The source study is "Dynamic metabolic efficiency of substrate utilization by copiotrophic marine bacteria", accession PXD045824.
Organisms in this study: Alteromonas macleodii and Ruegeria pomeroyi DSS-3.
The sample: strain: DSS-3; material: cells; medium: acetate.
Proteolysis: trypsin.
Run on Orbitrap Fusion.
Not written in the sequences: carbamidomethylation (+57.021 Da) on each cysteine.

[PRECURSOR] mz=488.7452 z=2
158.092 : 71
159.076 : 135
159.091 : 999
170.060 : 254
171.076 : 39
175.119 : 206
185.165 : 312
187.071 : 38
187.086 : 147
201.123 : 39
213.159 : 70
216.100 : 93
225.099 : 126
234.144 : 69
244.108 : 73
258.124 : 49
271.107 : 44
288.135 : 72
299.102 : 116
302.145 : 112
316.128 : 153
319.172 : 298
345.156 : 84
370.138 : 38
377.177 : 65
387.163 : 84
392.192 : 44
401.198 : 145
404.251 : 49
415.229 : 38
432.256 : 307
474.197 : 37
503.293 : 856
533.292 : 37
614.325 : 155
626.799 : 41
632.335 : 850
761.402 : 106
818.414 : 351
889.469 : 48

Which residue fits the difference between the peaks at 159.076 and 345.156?
The match is tryptophan (W): gap 186.080, residue mass 186.079.

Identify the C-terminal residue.
Arginine, i.e. R.

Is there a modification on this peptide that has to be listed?
No modification to report.

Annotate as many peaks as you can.
* 175.119 = y1 +R
* 319.172 = y3 +GS
* 432.256 = y4 +I
* 503.293 = y5 +A
* 632.335 = y6 +E
* 818.414 = y7 +W
* 159.076 = b2 +SA
* 345.156 = b3 +W
* 474.197 = b4 +E
* 158.092 = y1-NH3
* 302.145 = y3-NH3
* 415.229 = y4-NH3
* 614.325 = y6-H2O
* 401.198 = y7-NH3²⁺
* 258.124 = int. AW
* 288.135 = int. WE-CO
* 316.128 = int. WE
* 387.163 = int. AWE
* 159.091 = W immonium

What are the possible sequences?
SAWEAIGSR (high, 99%)

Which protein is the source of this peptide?
Transketolase (tkt, Q5LSA3, Ruegeria pomeroyi), residues 296 to 304.

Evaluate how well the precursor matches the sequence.
The calculated m/z comes out at 488.7460, for an error of -1.6 ppm.

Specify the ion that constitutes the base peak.
The ion W immonium gives the peak at m/z 159.091; it corresponds to the immonium ion of tryptophan.

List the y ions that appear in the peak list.
y1, y3, y4, y5, y6 and y7.